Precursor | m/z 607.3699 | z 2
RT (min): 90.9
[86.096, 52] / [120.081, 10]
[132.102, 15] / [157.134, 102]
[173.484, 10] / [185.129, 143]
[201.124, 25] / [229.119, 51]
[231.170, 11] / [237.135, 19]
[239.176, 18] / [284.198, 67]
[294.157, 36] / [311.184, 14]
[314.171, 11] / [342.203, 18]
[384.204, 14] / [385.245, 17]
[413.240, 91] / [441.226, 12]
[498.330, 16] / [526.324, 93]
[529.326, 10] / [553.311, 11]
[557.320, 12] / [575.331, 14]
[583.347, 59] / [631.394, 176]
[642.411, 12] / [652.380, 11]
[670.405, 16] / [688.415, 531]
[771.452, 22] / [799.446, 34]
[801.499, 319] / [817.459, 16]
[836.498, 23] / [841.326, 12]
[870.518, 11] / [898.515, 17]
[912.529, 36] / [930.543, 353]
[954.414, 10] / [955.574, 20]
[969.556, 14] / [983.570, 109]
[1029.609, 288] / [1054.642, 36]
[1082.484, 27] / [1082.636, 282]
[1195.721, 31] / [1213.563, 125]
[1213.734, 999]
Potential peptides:
#1 ALVEIGPRFVL 0.99
Mods: none
Chemical formula: C58H96N14O14
Error: +1.8 ppm
Explained intensity: 88%
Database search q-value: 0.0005
From protein: Ribosome biogenesis protein BRX1 homolog (BRIX1, Q8TDN6)
Location: 228-238
Organism: Homo sapiens
Observed mass: 1212.725 Da
Order not fixed by the main ion series: A1-L2, P7-R8
Peak assignments: {"1213.734": "p", "688.415": "y6", "930.543": "y8", "801.499": "y7", "1029.609": "y9", "1082.636": "b10", "631.394": "y5", "185.129": "b2", "983.570": "b9", "157.134": "a2", "526.324": "b5", "413.240": "b4", "284.198": "b3", "583.347": "b6", "86.096": "imm L/I", "229.119": "int. VE", "1054.642": "a10", "912.529": "y8-H2O", "201.124": "int. VE-CO", "836.498": "b8", "955.574": "a9", "342.203": "int. LVE", "385.245": "a4", "498.330": "a5", "132.102": "y1", "311.184": "int. GPR", "231.170": "y2", "120.081": "imm F"}

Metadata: Organism: Homo sapiens. Sample conditions: run type: fraction series; strain: SK-N-MC expressing HLA-A*02:01; material: cells; health: Ewing sarcoma; treatment: untreated; extract: HLA class I peptides (bb7.2 immunoprecipitation); fraction: 9. Protease: none. Tandem mass spectra were obtained on Orbitrap Fusion.